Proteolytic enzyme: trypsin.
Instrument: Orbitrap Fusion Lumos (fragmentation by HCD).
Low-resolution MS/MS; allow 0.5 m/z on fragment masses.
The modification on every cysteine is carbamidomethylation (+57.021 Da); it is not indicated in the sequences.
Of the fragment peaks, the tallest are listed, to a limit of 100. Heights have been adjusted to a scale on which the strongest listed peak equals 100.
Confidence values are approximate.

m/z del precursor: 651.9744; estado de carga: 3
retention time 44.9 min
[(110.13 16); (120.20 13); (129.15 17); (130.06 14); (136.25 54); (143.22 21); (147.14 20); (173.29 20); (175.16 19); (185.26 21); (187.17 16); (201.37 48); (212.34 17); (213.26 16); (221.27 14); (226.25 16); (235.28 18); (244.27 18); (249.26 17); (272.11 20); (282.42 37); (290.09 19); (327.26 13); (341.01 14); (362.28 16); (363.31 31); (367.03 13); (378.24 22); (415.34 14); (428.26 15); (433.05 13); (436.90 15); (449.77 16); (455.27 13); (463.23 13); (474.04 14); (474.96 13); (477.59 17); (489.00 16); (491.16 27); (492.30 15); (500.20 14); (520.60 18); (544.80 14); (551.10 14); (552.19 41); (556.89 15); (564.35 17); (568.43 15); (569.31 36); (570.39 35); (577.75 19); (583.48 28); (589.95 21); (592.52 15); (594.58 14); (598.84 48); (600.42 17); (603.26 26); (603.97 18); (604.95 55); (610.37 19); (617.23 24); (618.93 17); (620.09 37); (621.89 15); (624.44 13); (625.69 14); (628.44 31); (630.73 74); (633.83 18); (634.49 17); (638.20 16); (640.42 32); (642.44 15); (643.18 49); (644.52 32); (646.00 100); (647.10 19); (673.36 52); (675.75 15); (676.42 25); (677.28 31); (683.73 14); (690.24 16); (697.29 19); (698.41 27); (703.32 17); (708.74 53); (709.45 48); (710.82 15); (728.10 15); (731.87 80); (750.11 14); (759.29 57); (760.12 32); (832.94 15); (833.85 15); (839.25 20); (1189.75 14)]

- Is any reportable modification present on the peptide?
  Yes, as follows: oxidation on M3.

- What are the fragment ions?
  [(147.14, "y1+ +K"), (363.31, "y3+ +SE"), (491.16, "y4+ +Q"), (673.36, "y12++"), (708.74, "y13++ +A"), (759.29, "y14++ +T"), (832.94, "y15++ +F"), (604.95, "y16+++ +M(+15.99)"), (628.44, "y17+++ +A"), (143.22, "b2+ +AA"), (290.09, "b3+ +M(+15.99)"), (129.15, "y1-H2O+"), (272.11, "b3-H2O+"), (646.00, "p-H2O+++"), (110.13, "imm H"), (120.20, "imm F")]

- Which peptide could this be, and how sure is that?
  AAM(+15.99)FTAGSNFNHVVQSEK
Probability: 99%

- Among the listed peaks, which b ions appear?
  b2 and b3.